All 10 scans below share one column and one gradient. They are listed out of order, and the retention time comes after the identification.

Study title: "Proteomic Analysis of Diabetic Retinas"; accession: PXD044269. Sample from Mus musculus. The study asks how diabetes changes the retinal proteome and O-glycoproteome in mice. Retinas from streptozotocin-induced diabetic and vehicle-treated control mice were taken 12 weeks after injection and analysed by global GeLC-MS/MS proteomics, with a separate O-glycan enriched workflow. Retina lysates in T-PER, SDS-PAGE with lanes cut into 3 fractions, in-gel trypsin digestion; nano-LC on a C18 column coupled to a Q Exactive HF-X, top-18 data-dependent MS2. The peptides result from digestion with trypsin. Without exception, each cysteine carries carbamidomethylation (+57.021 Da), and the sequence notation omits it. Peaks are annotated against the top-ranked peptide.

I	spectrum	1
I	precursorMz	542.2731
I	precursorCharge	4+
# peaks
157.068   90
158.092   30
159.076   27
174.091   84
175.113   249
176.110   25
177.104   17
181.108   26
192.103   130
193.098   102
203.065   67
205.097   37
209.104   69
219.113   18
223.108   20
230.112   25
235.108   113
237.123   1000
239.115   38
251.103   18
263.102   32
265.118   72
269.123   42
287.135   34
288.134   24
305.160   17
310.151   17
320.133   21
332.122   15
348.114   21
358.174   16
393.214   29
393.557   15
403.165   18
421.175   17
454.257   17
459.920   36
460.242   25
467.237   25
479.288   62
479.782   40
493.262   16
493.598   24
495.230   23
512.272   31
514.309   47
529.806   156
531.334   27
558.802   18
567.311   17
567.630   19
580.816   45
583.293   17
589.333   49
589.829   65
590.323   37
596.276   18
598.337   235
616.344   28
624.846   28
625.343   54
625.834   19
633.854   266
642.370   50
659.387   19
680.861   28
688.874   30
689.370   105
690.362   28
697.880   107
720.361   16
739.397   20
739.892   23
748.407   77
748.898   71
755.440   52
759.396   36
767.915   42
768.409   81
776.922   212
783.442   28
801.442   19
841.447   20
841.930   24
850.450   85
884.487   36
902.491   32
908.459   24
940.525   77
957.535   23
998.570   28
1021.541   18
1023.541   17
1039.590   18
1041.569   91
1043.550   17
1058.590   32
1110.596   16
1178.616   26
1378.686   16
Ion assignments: {"158.092": "y1-NH3", "159.076": "GT internal", "181.108": "AH-CO internal", "203.065": "SD internal", "205.097": "FG internal", "209.104": "AH internal", "223.108": "YS-CO internal", "230.112": "TQ internal", "235.108": "DF-CO internal", "237.123": "a2", "239.115": "HT internal", "251.103": "YS internal", "263.102": "DF internal", "265.118": "b2", "269.123": "GTQ-H2O internal", "287.135": "GTQ internal", "310.151": "AHT internal", "358.174": "GTQA internal", "479.288": "y8++", "514.309": "y4-NH3", "529.806": "y9++", "531.334": "y4", "567.311": "y15+++", "589.333": "y10-H2O++", "589.829": "y10-NH3++", "598.337": "y10++", "624.846": "y11-H2O++", "625.343": "y11-NH3++", "633.854": "y11++", "642.370": "y5-NH3", "659.387": "y5", "688.874": "y12-H2O++", "689.370": "y12-NH3++", "697.880": "y12++", "739.397": "y13-H2O++", "739.892": "y13-NH3++", "748.407": "y13++", "755.440": "y6-NH3", "767.915": "y14-H2O++", "768.409": "y14-NH3++", "776.922": "y14++", "841.447": "y15-H2O++", "841.930": "y15-NH3++", "850.450": "y15++", "940.525": "y8-NH3", "1041.569": "y9-NH3", "1058.590": "y9", "1178.616": "y10-NH3"}
Possible peptides:
1. TYSDFGTQAHTGQLQSIRR (0.99)
Elution time: 25.0 minutes

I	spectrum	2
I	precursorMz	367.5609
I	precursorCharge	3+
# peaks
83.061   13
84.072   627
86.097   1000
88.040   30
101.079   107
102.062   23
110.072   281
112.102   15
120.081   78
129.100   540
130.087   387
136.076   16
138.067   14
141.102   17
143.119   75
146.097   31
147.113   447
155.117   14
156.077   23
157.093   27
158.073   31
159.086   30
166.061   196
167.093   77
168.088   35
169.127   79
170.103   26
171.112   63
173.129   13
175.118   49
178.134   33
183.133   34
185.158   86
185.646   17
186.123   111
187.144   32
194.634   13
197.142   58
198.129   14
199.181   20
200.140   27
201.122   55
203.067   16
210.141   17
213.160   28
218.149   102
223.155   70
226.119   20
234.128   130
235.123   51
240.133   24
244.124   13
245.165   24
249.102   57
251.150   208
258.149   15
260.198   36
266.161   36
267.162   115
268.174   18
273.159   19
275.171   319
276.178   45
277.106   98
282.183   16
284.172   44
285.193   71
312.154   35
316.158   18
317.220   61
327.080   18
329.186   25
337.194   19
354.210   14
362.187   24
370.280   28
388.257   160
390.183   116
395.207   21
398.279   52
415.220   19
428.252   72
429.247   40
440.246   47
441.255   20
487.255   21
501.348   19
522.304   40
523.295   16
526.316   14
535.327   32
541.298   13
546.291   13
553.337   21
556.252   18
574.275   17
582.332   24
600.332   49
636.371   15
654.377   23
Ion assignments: {"86.097": "Imm-L/I", "88.040": "Imm-D", "130.087": "y1-NH3", "147.113": "y1", "186.123": "b2", "194.634": "y4++", "200.140": "y2-H2O", "201.122": "y2-NH3", "218.149": "y2", "258.149": "y3-NH3", "275.171": "y3", "285.193": "b3", "370.280": "a4", "388.257": "y4", "398.279": "b4", "415.220": "VISD internal", "501.348": "y5", "582.332": "b6-H2O", "600.332": "b6"}
Possible peptides:
1. GKVISDLLGAK (0.99)
Elution time: 26.0 minutes

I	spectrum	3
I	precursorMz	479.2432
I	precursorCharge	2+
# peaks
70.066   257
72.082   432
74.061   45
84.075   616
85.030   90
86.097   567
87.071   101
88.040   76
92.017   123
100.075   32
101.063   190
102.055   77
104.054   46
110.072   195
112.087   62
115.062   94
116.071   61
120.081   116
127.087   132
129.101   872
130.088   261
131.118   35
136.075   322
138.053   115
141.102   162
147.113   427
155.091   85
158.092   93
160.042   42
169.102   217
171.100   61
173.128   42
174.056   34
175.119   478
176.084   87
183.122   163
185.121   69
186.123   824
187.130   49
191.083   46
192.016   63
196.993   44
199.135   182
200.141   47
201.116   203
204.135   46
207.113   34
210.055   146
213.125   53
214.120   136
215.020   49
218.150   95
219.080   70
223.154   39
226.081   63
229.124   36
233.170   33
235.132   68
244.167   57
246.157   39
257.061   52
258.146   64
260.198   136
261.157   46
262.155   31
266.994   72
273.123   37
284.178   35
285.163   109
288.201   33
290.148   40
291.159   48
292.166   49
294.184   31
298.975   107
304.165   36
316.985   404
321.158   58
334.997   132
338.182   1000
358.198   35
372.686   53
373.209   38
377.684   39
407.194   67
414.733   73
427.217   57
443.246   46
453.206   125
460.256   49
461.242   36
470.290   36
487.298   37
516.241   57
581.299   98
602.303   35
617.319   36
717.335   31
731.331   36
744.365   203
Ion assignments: {"72.082": "Imm-V", "88.040": "Imm-D", "112.087": "Imm-R-NH3", "136.075": "Imm-Y", "158.092": "y1-NH3", "175.119": "y1", "186.123": "a2", "214.120": "b2", "291.159": "y4++", "321.158": "y2-NH3", "338.182": "y2", "372.686": "y5++", "407.194": "YKD internal", "453.206": "y3", "581.299": "y4", "602.303": "b5-H2O", "744.365": "y5"}
Possible peptides:
1. NVYKDYR (0.95)
Elution time: 13.0 minutes

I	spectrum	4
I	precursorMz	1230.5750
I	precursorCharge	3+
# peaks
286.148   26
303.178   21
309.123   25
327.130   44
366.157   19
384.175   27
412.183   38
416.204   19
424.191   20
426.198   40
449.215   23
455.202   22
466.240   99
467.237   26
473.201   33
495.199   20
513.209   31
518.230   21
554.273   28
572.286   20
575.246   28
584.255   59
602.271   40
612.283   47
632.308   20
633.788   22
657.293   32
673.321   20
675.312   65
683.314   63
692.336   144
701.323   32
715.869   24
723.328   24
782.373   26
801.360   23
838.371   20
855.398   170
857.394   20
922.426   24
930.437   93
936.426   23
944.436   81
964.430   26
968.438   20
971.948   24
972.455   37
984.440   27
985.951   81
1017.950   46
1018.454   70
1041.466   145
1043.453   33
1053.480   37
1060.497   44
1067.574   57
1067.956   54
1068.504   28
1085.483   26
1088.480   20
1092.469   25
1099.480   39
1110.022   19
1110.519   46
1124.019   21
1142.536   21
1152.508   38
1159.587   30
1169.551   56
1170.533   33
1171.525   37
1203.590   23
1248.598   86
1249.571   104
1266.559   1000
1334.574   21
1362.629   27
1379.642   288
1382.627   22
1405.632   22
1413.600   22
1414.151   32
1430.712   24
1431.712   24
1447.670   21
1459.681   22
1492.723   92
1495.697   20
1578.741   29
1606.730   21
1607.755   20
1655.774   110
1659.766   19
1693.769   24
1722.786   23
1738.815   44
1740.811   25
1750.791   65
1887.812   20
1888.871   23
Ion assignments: {"286.148": "y2-NH3", "303.178": "y2", "412.183": "PQGE internal", "426.198": "b5-H2O", "449.215": "y3-NH3", "466.240": "y3", "612.283": "b6-H2O", "633.788": "y10++", "673.321": "b12++", "675.312": "y5-NH3", "683.314": "b7-H2O", "692.336": "y5", "701.323": "b7", "782.373": "b8-H2O", "838.371": "y6-NH3", "855.398": "y6", "944.436": "b17++", "984.440": "y7", "1017.950": "b18++", "1018.454": "b18++ 13C", "1041.466": "y8", "1092.469": "b10", "1099.480": "b19++", "1152.508": "y9-NH3", "1203.590": "b21-H2O++", "1248.598": "b11", "1249.571": "y10-NH3", "1266.559": "y10", "1362.629": "y11-NH3", "1379.642": "y11", "1459.681": "b13", "1492.723": "y12", "1606.730": "b14", "1655.774": "y13", "1693.769": "b15", "1722.786": "y29-NH3++", "1750.791": "b16"}
Possible peptides:
1. VEGGTWAVYERPNFSGHM[+15.9949]YILPQGEYPEYQR (0.99)
Elution time: 30.2 minutes

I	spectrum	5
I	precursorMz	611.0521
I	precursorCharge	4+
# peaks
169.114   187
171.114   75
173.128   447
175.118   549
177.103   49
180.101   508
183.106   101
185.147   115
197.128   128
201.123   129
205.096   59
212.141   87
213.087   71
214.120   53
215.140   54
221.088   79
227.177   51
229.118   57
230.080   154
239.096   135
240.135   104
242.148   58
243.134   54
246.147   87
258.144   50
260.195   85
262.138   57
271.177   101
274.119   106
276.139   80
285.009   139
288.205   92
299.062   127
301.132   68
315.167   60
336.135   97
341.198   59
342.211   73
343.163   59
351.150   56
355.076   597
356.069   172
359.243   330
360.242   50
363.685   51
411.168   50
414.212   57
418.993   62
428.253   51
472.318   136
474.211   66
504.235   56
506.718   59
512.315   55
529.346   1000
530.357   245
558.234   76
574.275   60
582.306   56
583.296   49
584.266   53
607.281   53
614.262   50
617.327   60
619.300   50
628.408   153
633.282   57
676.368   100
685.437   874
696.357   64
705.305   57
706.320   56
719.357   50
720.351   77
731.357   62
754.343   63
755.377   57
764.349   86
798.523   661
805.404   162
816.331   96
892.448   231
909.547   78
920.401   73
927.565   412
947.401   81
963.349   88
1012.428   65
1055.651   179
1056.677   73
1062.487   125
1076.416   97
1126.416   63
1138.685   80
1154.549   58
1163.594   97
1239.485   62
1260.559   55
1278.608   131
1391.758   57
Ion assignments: {"175.118": "y1", "197.128": "b2-CH4SO", "214.120": "GVG internal", "242.148": "GLA internal", "271.177": "y2-NH3", "288.205": "y2", "342.211": "y3-NH3", "359.243": "y3", "428.253": "KELG internal", "472.318": "y4", "512.315": "y5-NH3", "529.346": "y5", "607.281": "b6-CH4SO", "614.262": "b5", "628.408": "y6", "685.437": "y7", "798.523": "y8", "909.547": "y9-H2O", "927.565": "y9", "947.401": "b8", "1055.651": "y10", "1076.416": "b9", "1239.485": "b10"}
Possible peptides:
1. LM[+15.9949]ESHGFEEYM[+15.9949]KELGVGLALR (0.98)
Elution time: 30.5 minutes

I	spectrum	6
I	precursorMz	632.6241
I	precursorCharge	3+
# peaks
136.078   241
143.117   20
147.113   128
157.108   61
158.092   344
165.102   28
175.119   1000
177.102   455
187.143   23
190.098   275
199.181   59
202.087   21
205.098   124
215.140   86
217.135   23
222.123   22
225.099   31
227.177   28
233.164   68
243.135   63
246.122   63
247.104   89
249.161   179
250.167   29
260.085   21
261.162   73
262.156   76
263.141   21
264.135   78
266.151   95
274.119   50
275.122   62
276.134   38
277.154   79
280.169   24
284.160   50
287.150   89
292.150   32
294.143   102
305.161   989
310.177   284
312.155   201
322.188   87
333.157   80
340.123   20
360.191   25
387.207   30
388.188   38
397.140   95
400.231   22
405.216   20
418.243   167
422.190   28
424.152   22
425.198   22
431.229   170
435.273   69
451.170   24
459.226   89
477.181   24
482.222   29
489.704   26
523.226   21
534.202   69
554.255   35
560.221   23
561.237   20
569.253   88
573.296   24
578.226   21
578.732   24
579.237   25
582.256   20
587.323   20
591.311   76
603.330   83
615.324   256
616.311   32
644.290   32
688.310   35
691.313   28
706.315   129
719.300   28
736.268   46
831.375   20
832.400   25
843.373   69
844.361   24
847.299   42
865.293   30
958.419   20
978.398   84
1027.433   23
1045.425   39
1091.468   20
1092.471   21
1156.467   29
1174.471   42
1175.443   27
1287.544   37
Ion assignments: {"136.078": "Imm-Y", "147.113": "y1", "177.102": "a2", "205.098": "b2", "260.085": "SGD internal", "305.161": "a3", "310.177": "y2", "333.157": "b3", "340.123": "SDH internal", "405.216": "QYI internal", "422.190": "y7++", "425.198": "y3", "477.181": "SDHH internal", "482.222": "y4", "523.226": "y9++", "569.253": "y5", "578.732": "y10-H2O++", "579.237": "y10-NH3++", "644.290": "y11++", "688.310": "y6-H2O", "706.315": "y6", "843.373": "y7", "958.419": "y8", "1027.433": "y9-H2O", "1045.425": "y9", "1156.467": "y10-H2O", "1174.471": "y10", "1287.544": "y11"}
Possible peptides:
1. GFQYILESDHHSGDYK (0.99)
Elution time: 26.3 minutes

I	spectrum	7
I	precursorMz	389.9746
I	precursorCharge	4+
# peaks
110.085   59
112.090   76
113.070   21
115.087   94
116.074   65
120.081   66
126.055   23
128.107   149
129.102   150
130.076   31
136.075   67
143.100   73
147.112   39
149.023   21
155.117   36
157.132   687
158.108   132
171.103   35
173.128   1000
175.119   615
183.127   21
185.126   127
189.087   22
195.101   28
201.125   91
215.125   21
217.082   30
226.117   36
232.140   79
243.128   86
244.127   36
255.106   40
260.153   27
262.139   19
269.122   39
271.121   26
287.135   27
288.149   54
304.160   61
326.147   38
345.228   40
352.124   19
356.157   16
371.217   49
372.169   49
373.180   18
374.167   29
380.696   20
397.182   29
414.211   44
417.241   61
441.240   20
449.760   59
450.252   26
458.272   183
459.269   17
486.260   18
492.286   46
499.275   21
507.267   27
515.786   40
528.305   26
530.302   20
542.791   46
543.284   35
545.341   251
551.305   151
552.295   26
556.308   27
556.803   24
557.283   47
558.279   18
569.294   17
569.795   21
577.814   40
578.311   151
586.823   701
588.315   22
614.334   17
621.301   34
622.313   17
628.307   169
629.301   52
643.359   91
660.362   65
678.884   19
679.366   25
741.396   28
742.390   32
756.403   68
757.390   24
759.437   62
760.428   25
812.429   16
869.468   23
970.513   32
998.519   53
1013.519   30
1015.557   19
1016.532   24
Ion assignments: {"157.132": "AI-CO internal", "173.128": "a2", "175.119": "y1", "185.126": "AI internal", "201.125": "b2", "244.127": "DK internal", "287.135": "y2-NH3", "304.160": "y2", "371.217": "y6-H2O++", "414.211": "AADR internal", "417.241": "y3", "449.760": "y7-NH3++", "458.272": "y7++", "507.267": "y8-NH3++", "515.786": "y8++", "542.791": "y9-NH3++", "545.341": "y4", "551.305": "y9++", "577.814": "y10-H2O++", "578.311": "y10-NH3++", "586.823": "y10++", "643.359": "y11++", "660.362": "y5", "678.884": "y12++", "759.437": "y6"}
Possible peptides:
1. TVAIAADRVDKIER (0.99)
Elution time: 24.8 minutes

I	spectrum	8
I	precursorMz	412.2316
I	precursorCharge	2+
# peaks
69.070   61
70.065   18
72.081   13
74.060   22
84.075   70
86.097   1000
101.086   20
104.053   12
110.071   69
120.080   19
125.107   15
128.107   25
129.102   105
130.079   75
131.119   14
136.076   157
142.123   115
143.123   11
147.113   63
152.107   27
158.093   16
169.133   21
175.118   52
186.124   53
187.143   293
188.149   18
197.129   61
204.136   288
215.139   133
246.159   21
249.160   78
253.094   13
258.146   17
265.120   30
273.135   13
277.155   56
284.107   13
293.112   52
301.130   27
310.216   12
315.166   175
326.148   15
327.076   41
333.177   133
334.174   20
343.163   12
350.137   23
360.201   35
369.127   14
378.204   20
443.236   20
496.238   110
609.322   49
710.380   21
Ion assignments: {"74.060": "Imm-T", "86.097": "Imm-L/I", "129.102": "y1-H2O", "136.076": "Imm-Y", "147.113": "y1", "186.124": "y2-H2O", "187.143": "a2", "197.129": "b2-H2O", "204.136": "y2", "215.139": "b2", "249.160": "IY-CO internal", "265.120": "YE-CO internal", "277.155": "IY internal", "293.112": "YE internal", "310.216": "b3-H2O", "315.166": "y3-H2O", "333.177": "y3", "350.137": "YEG internal", "378.204": "TIY internal", "496.238": "y4", "609.322": "y5", "710.380": "y6"}
Possible peptides:
1. LTIYEGK (0.85)
2. ITLYEGK (0.15)
The I/L forms fit the peaks equally well.
Elution time: 23.9 minutes

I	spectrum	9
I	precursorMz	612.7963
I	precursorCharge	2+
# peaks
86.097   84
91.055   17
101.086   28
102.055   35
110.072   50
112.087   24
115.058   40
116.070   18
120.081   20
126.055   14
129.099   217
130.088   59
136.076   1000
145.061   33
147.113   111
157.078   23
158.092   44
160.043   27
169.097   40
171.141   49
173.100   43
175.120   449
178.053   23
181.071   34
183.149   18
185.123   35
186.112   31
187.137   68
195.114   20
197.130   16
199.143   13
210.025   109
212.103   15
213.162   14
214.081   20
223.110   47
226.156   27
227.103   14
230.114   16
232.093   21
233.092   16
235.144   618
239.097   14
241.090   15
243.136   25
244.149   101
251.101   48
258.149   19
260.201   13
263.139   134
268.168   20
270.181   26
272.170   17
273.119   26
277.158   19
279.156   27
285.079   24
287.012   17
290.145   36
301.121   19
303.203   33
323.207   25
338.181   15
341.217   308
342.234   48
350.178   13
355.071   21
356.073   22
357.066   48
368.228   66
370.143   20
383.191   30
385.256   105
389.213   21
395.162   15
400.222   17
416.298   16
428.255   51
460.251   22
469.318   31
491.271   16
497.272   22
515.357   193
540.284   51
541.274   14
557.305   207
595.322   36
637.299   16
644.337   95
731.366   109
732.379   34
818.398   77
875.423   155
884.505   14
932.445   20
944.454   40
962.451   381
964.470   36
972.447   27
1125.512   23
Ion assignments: {"112.087": "Imm-R-NH3", "136.076": "Imm-Y", "145.061": "SG internal", "158.092": "y1-NH3", "169.097": "PA internal", "175.120": "y1", "214.081": "SGS-H2O internal", "232.093": "SGS internal", "233.092": "YS-H2O internal", "235.144": "a2", "251.101": "YS internal", "263.139": "b2", "273.119": "y2-NH3", "290.145": "y2", "383.191": "PAVD internal", "389.213": "y3", "460.251": "y4", "540.284": "y5-NH3", "557.305": "y5", "644.337": "y6", "731.366": "y7", "818.398": "y8", "875.423": "y9", "944.454": "y10-H2O", "962.451": "y10", "1125.512": "y11"}
Possible peptides:
1. VYSGSSSPAVDR (0.99)
Elution time: 12.9 minutes

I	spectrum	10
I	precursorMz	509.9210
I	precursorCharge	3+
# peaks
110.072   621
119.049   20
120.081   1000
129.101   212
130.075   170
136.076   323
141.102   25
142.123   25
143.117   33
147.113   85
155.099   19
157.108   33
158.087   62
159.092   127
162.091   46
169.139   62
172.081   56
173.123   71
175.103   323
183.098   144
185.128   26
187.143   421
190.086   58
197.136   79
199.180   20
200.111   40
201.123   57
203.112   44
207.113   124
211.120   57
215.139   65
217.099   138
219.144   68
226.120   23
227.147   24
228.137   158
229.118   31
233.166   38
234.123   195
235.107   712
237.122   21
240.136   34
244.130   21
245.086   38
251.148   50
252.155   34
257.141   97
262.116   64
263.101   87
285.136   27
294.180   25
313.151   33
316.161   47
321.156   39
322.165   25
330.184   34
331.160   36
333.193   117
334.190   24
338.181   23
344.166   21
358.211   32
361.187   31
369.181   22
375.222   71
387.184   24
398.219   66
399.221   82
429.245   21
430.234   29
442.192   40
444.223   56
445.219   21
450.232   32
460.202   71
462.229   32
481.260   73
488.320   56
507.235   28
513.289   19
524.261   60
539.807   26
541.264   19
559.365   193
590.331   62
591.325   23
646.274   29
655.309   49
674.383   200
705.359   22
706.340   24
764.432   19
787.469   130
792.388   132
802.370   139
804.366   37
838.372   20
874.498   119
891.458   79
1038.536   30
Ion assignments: {"120.081": "Imm-F", "147.113": "y1", "159.092": "Imm-W", "235.107": "a2", "263.101": "b2", "313.151": "SDK-H2O internal", "331.160": "SDK internal", "333.193": "y2", "361.187": "NFV internal", "444.223": "y3-H2O", "460.202": "SDKE internal", "462.229": "y3", "590.331": "y4", "705.359": "y5", "792.388": "y6", "891.458": "y7", "1038.536": "y8"}
Possible peptides:
1. DFINFVSDKEWK (0.99)
Elution time: 30.7 minutes